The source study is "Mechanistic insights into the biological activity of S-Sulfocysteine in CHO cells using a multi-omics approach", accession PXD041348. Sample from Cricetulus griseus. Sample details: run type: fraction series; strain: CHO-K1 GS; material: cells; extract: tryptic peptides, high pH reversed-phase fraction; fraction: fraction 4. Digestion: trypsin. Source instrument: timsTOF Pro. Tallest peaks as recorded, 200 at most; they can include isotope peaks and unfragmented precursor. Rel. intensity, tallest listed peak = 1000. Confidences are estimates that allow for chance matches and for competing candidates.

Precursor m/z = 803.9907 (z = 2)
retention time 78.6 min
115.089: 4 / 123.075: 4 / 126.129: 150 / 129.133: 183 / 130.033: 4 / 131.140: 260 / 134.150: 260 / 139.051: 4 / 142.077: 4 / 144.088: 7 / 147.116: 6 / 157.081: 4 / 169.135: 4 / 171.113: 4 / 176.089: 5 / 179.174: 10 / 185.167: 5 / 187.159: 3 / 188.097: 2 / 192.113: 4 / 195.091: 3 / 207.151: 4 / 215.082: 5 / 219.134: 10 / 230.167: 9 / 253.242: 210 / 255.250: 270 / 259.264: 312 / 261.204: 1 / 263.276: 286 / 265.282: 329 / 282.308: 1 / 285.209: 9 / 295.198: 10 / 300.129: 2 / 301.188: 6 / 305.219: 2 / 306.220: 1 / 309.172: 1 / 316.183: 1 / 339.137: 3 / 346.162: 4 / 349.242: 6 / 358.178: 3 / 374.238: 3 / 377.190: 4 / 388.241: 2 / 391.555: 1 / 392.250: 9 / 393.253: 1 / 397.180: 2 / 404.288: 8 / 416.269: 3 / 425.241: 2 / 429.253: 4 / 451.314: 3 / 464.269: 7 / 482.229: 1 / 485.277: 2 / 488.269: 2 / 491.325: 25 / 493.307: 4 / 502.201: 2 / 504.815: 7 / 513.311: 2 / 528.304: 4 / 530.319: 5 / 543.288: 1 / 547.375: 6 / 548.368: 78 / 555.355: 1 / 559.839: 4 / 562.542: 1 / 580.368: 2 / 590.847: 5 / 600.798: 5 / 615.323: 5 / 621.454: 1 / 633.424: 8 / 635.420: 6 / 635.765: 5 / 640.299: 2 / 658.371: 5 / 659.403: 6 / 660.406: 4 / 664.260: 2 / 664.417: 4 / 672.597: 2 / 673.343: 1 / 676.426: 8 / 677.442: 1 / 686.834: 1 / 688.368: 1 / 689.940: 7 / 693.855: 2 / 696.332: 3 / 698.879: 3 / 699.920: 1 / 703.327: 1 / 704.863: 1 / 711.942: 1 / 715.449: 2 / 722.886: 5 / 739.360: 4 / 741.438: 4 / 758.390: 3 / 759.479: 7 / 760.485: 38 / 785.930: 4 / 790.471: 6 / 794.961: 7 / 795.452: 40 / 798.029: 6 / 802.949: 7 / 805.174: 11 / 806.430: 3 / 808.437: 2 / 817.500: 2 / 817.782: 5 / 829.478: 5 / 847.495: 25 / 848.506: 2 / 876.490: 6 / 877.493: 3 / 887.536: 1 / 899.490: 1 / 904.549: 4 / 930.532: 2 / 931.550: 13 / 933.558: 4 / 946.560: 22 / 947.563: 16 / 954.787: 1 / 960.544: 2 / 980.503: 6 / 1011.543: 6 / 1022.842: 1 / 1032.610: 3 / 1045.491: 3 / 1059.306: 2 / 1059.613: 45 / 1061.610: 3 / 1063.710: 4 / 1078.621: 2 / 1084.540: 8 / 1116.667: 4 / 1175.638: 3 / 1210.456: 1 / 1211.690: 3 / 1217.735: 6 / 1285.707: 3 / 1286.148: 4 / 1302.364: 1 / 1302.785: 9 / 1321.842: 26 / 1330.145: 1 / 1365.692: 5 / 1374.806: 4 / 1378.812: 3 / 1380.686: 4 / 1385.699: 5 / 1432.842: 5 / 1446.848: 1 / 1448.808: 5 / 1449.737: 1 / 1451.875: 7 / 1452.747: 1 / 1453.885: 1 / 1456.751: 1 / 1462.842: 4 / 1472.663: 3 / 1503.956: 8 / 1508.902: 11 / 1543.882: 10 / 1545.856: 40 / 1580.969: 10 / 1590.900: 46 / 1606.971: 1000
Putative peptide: [+304.2071]-SVGIVGNQPK[+304.2071] [90%]
Intensity explained: 50%
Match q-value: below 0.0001
Observed mass: 1605.967 Da
Residues the ladder does not order: none
Peak identities:
- p+, 1606.97
- reporter, 131.14
- reporter, 134.15
- reporter, 129.13
- reporter, 126.13
- y2+, 548.37
- b8+, 1059.61
- b5+, 760.49
- y5+, 847.50
- y6+, 946.56
- y6+ 13C, 947.56
- b7+, 931.55
- b1+, 392.25
- y3+, 676.43
- y3-NH3+, 659.40
- y4+, 790.47
- y7++, 530.32
- y3-NH3+ 13C, 660.41
- y8+, 1116.67
- y1+, 451.31
- b6+, 817.50
- y5+ 13C, 848.51
- b1+ 13C, 393.25